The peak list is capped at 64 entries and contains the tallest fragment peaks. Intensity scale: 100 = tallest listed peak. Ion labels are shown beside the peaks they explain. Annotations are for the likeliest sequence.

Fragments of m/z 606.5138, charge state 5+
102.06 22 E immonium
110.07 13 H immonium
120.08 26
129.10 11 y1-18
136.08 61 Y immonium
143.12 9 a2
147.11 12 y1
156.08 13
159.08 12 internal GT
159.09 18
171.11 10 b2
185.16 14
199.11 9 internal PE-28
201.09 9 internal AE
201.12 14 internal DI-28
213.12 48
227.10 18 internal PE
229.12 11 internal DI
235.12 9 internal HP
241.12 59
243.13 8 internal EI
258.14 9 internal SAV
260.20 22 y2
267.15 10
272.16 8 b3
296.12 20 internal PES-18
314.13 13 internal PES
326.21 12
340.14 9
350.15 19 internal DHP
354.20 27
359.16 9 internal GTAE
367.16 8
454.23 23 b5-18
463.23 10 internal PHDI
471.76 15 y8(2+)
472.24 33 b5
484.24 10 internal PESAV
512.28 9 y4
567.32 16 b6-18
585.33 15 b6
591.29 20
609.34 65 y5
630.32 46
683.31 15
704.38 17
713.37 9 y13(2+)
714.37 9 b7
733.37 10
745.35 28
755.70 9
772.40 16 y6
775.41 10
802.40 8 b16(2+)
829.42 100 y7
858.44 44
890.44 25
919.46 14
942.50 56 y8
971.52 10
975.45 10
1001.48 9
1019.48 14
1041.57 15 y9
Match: LGTAEIEDAIADHPAVPESAVIGYPHDIK
P(correct): 0.99
Modified residues: none
Chemical formula: C135H210N34O45
Calculated mass: 3027.5189 Da
Explained intensity: 59%
Bonds covered: 14 of 28
Protein's organism: Homo sapiens
Measured neutral mass: 3027.533 Da

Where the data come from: Origin (species): Homo sapiens. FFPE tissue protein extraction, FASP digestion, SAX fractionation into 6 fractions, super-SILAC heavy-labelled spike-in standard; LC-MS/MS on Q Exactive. Sample conditions: material: prostate tissue, FFPE radical prostatectomy; extract: whole cell protein extract, FASP digest; method: super-SILAC spike-in, SAX fractionation, Q Exactive. For digestion, trypsin was used. The fragments were produced by HCD.